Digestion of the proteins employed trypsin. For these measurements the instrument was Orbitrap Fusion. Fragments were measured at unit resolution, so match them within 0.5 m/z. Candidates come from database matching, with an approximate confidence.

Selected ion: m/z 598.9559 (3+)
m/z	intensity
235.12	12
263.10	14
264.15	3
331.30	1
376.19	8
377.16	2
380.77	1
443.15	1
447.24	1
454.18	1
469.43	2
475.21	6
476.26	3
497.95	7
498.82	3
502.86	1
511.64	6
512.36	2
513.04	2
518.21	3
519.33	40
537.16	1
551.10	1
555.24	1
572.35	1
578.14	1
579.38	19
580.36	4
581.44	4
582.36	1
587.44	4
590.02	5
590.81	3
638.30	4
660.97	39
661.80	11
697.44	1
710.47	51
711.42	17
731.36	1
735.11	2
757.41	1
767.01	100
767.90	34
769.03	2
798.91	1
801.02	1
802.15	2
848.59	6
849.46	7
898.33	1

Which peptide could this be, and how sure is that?
VYIVYYSM(+15.99)YGHVER
Match confidence: very strong

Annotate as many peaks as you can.
a2: 235.12
b2: 263.10
b3: 376.19
b3 M+1: 377.16
b4: 475.21
y8^2: 497.95
y12^3: 511.64
b8^2: 518.21
y9^2: 579.38
b5: 638.30
y10^2: 660.97
y11^2: 710.47
y12^2: 767.01
y13^2: 848.59